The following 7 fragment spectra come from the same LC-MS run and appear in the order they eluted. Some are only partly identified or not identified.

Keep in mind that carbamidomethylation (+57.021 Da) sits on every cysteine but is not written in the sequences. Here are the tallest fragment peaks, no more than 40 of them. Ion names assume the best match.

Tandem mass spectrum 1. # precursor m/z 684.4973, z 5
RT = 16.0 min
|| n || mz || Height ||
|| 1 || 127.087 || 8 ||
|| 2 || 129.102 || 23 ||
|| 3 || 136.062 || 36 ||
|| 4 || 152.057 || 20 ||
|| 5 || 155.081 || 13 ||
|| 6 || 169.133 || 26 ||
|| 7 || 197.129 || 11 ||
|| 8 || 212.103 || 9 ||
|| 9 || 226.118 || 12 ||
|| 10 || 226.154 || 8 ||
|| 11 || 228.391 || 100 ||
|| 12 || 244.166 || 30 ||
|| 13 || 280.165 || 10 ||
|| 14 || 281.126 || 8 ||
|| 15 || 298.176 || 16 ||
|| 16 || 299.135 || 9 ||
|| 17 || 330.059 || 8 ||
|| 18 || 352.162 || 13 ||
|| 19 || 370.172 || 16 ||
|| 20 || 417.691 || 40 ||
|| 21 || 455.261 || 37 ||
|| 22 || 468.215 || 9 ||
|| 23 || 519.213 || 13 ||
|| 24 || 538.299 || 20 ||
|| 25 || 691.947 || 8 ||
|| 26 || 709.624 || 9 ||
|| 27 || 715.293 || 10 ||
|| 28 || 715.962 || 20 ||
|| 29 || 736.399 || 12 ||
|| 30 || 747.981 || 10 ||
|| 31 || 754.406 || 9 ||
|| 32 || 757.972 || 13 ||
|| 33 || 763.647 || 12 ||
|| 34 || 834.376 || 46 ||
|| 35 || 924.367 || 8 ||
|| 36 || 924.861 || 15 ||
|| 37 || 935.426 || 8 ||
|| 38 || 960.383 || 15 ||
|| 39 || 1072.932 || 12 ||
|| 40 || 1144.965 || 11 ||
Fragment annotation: 244.166 [y2], 455.261 [y4], 834.376 [y7], 417.691 [y7²⁺], 935.426 [y8], 468.215 [y8²⁺], 299.135 [b4], 370.172 [b5], 129.102 [y1-H2O], 226.154 [y2-H2O], 538.299 [y5-H3PO4], 736.399 [y7-H3PO4], 281.126 [b4-H2O], 352.162 [b5-H2O], 212.103 [int. GPG], 226.118 [int. PGA], 280.165 [int. PVT-H2O], 298.176 [int. PVT]
Ranking: {"SGPGAAN(deam)GNHDGHDDAKNQENEAPVTPTT(ph)PNPK": 0.35, "SGPGAANGNHDGHDDAKN(deam)QENEAPVTPTT(ph)PNPK": 0.05, "SGPGAANGNHDGHDDAKNQEN(deam)EAPVTPTT(ph)PNPK": 0.05, "SGPGAANGN(deam)HDGHDDAKNQENEAPVTPTT(ph)PNPK": 0.05}

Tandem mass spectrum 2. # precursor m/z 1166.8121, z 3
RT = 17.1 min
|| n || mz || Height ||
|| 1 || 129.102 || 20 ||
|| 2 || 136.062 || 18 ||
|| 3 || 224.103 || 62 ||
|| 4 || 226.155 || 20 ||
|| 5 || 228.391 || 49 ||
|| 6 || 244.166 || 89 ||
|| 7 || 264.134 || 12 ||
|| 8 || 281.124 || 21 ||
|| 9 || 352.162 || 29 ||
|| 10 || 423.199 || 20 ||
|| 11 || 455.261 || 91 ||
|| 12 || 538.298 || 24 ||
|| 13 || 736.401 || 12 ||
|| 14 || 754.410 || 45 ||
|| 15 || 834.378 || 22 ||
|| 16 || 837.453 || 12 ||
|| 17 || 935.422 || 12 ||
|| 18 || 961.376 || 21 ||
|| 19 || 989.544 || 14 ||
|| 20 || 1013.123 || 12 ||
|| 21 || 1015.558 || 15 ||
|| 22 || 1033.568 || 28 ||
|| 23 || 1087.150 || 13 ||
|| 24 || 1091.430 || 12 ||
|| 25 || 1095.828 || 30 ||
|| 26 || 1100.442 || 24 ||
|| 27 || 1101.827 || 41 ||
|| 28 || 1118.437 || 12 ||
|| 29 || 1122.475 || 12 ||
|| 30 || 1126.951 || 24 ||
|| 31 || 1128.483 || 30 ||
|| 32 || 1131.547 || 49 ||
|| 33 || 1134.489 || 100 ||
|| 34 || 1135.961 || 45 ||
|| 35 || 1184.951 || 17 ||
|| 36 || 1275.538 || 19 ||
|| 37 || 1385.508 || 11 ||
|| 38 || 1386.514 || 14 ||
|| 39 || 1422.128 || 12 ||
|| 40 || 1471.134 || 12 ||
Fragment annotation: 244.166 [y2], 455.261 [y4], 754.410 [y7], 935.422 [y8], 1131.547 [y10], 129.102 [y1-H2O], 226.155 [y2-H2O], 538.298 [y5-H2O], 736.401 [y7-H2O], 837.453 [y8-H3PO4], 1033.568 [y10-H3PO4], 224.103 [b3-H3PO4], 281.124 [b4-H3PO4], 352.162 [b5-H3PO4], 423.199 [b6-H3PO4], 961.376 [b11-H3PO4], 1385.508 [b15-H3PO4], 1386.514 [b15-H3PO4 13C]
Ranking: {"S(ph)GPGAAN(deam)GNHDGHDDAKNQENEAPVT(ph)PTTPNPK": 0.70, "S(ph)GPGAANGN(deam)HDGHDDAKNQENEAPVT(ph)PTTPNPK": 0.15}

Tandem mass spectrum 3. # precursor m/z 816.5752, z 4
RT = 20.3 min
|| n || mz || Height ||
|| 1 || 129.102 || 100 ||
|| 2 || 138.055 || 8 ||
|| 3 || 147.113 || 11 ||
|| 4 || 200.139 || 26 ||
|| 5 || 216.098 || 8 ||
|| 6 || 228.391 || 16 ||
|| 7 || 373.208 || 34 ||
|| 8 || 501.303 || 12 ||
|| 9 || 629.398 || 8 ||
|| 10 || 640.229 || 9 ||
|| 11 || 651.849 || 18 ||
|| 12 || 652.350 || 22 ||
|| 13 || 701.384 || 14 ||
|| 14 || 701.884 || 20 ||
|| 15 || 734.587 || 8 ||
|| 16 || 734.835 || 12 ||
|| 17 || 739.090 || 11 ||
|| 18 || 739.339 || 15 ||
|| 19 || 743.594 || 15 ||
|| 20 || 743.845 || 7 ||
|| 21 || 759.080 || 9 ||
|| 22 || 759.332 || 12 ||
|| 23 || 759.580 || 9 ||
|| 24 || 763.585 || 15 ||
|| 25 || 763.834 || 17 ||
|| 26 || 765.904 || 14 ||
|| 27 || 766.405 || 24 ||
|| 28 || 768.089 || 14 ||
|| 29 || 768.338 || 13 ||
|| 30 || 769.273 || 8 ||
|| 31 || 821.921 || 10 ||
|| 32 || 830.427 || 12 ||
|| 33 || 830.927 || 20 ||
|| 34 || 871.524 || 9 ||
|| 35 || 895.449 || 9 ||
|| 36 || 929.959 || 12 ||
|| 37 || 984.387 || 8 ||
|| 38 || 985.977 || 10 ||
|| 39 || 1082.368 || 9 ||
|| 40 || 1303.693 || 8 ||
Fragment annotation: 147.113 [y1], 373.208 [y3], 501.303 [y4], 629.398 [y5], 871.524 [y7], 651.849 [y11²⁺], 701.384 [y12²⁺], 765.904 [y13²⁺], 830.427 [y14²⁺], 200.139 [b2], 640.229 [b6], 769.273 [b7], 129.102 [y1-H2O], 1082.368 [b10-H3PO4], 652.350 [y11²⁺ 13C], 701.884 [y12²⁺ 13C], 766.405 [y13²⁺ 13C], 830.927 [y14²⁺ 13C]
Ranking: {"AKTGS(ph)DEES(ph)DQS(ph)EEEVTNTDLEKKPEK": 0.60, "AKT(ph)GSDEES(ph)DQS(ph)EEEVTNTDLEKKPEK": 0.30}

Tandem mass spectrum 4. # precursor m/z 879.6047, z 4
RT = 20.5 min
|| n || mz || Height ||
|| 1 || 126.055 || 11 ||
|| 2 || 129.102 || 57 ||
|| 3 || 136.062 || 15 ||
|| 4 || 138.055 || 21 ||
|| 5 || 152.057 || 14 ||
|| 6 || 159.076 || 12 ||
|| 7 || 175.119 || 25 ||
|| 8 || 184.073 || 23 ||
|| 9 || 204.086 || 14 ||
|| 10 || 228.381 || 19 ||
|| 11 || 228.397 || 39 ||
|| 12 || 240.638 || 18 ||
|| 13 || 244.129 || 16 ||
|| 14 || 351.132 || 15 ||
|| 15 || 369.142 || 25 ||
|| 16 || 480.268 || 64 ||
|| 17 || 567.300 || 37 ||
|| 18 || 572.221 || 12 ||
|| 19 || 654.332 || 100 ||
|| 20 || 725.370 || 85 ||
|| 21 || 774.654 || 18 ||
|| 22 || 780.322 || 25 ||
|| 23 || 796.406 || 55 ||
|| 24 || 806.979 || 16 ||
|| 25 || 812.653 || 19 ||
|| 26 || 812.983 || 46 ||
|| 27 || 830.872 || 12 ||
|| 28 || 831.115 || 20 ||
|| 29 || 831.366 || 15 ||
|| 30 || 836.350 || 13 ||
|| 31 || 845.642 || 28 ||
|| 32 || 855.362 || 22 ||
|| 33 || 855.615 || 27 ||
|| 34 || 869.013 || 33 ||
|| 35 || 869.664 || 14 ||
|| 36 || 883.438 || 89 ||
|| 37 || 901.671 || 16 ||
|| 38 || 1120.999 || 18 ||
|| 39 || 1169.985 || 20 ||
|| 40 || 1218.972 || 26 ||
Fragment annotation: none
Ranking: none found

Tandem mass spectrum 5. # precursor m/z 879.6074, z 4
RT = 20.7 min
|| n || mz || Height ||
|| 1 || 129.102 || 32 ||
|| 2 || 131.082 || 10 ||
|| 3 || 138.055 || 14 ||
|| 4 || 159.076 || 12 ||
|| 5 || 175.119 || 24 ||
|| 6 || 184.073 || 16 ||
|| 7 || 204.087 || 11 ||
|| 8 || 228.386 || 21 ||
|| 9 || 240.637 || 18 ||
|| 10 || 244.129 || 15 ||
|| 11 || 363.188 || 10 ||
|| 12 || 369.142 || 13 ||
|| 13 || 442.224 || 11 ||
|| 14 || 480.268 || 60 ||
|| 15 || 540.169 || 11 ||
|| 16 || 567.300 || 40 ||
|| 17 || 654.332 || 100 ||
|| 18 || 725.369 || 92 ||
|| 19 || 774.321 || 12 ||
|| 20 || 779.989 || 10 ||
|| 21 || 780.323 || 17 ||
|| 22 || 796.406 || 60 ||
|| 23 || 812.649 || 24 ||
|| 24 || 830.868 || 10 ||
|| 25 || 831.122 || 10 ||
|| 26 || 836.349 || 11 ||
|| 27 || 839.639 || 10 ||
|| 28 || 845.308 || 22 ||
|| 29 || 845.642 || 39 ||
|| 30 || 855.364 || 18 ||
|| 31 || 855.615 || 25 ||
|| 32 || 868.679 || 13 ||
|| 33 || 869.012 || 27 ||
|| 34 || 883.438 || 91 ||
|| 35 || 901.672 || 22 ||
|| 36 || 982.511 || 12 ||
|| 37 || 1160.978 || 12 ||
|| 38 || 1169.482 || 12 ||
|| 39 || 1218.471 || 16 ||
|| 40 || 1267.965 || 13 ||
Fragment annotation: 175.119 [y1], 480.268 [y4], 240.637 [y4²⁺], 567.300 [y5], 654.332 [y6], 725.369 [y7], 363.188 [y7²⁺], 796.406 [y8], 883.438 [y9], 442.224 [y9²⁺], 982.511 [y10], 244.129 [b2], 540.169 [b4], 845.308 [b23³⁺], 1218.471 [b23-H3PO4²⁺], 131.082 [int. SA-CO], 159.076 [int. SA], 845.642 [b23³⁺ 13C]
Ranking: {"KDT(ph)DGS(ph)RPSSALSSRS(ph)DDGGTTDVSAASSPAHR": 0.05, "KDT(ph)DGSRPSSALS(ph)SRS(ph)DDGGTTDVSAASSPAHR": 0.05, "KDT(ph)DGS(ph)RPSSALSS(ph)RSDDGGTTDVSAASSPAHR": 0.05, "KDT(ph)DGS(ph)RPSS(ph)ALSSRSDDGGTTDVSAASSPAHR": 0.05}

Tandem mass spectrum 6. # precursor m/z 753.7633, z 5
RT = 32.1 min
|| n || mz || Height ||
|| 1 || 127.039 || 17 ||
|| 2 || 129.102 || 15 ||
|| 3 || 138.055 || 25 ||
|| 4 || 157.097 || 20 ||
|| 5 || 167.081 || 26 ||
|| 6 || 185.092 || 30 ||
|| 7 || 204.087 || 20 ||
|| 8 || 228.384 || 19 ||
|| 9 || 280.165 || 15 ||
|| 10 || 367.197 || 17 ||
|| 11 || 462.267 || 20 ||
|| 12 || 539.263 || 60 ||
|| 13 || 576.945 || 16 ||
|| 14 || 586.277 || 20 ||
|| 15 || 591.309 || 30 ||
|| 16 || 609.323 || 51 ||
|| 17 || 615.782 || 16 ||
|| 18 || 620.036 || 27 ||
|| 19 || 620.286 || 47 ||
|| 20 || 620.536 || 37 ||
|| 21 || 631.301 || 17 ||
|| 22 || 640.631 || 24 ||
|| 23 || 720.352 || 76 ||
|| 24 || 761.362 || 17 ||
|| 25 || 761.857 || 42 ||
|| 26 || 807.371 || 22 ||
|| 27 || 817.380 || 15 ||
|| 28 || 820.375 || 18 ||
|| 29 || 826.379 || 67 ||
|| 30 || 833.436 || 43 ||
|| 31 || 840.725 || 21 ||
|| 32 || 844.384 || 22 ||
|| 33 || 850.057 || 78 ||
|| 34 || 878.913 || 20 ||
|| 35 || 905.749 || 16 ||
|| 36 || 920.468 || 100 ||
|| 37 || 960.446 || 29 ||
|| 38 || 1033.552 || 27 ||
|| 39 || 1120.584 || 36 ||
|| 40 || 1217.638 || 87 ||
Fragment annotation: 462.267 [y4], 591.309 [y5], 720.352 [y6], 833.436 [y7], 920.468 [y8], 1033.552 [y9], 1120.584 [y10], 1217.638 [y11], 609.323 [y11²⁺], 539.263 [b9²⁺], 761.857 [b13²⁺], 878.913 [b15²⁺], 586.277 [b15³⁺], 960.446 [b16²⁺], 640.631 [b16³⁺], 807.371 [b21³⁺], 826.379 [b22³⁺], 850.057 [b23³⁺], 157.097 [int. PS-CO], 167.081 [int. PS-H2O], 185.092 [int. PS]
Ranking: {"ERHNRPTAN(deam)GHNHPHYPTTSNGAPSLSLEETVSR": 0.50, "ER(cit)HNRPTANGHNHPHYPTTSNGAPSLSLEETVSR": 0.20, "ERHNR(cit)PTANGHNHPHYPTTSNGAPSLSLEETVSR": 0.05, "ERHN(deam)RPTANGHNHPHYPTTSNGAPSLSLEETVSR": 0.05}

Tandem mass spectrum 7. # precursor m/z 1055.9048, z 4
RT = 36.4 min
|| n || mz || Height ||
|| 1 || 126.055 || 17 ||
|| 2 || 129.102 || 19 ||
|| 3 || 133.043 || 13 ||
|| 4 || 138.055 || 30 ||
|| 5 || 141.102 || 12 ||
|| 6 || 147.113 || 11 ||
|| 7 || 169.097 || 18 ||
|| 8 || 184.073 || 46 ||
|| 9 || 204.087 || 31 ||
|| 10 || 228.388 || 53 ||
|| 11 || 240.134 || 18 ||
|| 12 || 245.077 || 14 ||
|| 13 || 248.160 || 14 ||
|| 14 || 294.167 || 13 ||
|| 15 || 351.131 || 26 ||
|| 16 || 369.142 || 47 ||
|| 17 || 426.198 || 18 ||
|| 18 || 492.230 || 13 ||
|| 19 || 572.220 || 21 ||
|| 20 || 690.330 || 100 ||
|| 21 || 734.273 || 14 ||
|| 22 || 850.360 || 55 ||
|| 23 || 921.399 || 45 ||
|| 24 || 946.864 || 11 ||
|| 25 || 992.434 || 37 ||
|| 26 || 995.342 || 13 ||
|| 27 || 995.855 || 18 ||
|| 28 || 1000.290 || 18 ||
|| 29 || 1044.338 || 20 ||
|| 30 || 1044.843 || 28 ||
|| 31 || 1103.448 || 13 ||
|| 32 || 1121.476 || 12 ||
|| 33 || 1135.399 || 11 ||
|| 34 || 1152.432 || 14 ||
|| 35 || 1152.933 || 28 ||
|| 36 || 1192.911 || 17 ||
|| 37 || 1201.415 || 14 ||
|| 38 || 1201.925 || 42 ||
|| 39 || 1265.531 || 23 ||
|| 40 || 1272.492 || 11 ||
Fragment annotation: 147.113 [y1], 248.160 [y2], 492.230 [y4], 690.330 [y6], 850.360 [y7], 921.399 [y8], 992.434 [y9], 1121.476 [y10], 1265.531 [y12], 294.167 [b2], 1000.290 [b8], 1044.338 [b17²⁺], 1201.415 [b20²⁺], 129.102 [y1-H2O], 1135.399 [b19-H2O²⁺], 1152.432 [b20-H3PO4²⁺], 1192.911 [b20-NH3²⁺], 141.102 [int. PA-CO], 169.097 [int. PA], 240.134 [int. PAA], 245.077 [int. ED], 426.198 [int. PAAAD], 133.043 [C(cam) immonium], 1044.843 [b17²⁺ 13C], 1152.933 [b20-H3PO4²⁺ 13C]
Ranking: {"HRS(ph)S(ph)GGEEPHS(ph)DVEVEDISNPAAADEGSEAACPTDETK": 0.80}

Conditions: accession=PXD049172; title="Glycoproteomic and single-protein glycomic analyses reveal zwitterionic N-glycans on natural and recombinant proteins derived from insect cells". The study covers Spodoptera frugiperda and Trichoplusia ni. Recorded for this sample: strain: Sf9; material: whole cell lysate; medium: IPL-41 medium without additives; time: 4 days; extract: tryptic glycopeptides, IP-HILIC enriched; fraction: IP-HILIC fraction 35. Digestion: trypsin. Spectrometer: Orbitrap Exploris 480.